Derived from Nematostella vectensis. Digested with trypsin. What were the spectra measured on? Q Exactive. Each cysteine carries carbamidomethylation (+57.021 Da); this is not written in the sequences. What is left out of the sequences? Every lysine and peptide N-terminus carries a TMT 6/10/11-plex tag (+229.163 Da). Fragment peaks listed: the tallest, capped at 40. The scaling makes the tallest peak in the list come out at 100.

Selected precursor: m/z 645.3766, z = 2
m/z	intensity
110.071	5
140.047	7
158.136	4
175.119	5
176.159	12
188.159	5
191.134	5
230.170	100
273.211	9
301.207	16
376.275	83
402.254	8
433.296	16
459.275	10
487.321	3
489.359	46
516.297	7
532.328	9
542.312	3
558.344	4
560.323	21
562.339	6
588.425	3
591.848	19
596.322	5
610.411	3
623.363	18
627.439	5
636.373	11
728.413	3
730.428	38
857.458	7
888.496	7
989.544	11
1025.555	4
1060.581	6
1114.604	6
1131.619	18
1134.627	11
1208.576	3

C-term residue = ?
K = lysine.

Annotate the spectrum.
376.275 y1 +K | 433.296 y2 +G | 562.339 y3 +E | 730.428 y5 +PA | 888.496 y7 +GT | 989.544 y8 +T | 301.207 b1 +A | 402.254 b2 +T | 459.275 b3 +G | 560.323 b4 +T | 728.413 b6 +PA | 857.458 b7 +E | 542.312 b4-H2O | 273.211 a1 | 532.328 a4 | 636.373 prec-H2O++ | 230.170 whole tag

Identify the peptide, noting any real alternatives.
ATGTPAEGK (very strong)

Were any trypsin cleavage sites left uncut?
Missed cleavages: none.

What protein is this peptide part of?
Peptidase M24 domain-containing protein (NEMVEDRAFT_v1g171629, A7SKM1), residues 381 to 389.